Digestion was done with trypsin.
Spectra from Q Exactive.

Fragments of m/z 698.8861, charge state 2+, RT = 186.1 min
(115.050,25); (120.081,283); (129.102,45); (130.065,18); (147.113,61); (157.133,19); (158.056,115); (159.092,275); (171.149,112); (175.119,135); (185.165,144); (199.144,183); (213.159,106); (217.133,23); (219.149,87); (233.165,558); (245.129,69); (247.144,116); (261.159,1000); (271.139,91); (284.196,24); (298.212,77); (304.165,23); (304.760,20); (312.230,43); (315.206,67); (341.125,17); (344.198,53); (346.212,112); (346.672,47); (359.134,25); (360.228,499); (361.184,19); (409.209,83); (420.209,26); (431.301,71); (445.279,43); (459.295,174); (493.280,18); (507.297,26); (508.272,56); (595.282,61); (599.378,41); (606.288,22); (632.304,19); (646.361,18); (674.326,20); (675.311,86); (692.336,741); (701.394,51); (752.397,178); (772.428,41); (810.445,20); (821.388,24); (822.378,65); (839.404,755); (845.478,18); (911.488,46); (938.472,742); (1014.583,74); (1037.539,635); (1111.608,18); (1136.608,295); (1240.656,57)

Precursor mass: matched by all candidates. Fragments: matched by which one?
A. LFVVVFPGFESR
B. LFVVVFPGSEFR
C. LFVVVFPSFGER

The answer is C.

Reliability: almost certain
Assignments: 120.081 imm(F), 171.149 int(VV-CO), 175.119 y1, 199.144 int(VV), 217.133 int(FP-CO), 219.149 int(FV-CO), 233.165 a2, 245.129 int(FP), 247.144 int(FV), 261.159 b2, 298.212 int(VVV), 304.165 y2, 344.198 int(VFP), 346.212 int(FVV), 346.672 y6^2, 360.228 b3, 361.184 y3, 420.209 y7^2, 431.301 a4, 445.279 int(FVVV), 459.295 b4, 595.282 y5, 674.326 y6-H2O, 675.311 y6-NH3, 692.336 y6, 821.388 y7-H2O, 822.378 y7-NH3, 839.404 y7, 938.472 y8, 1037.539 y9, 1136.608 y10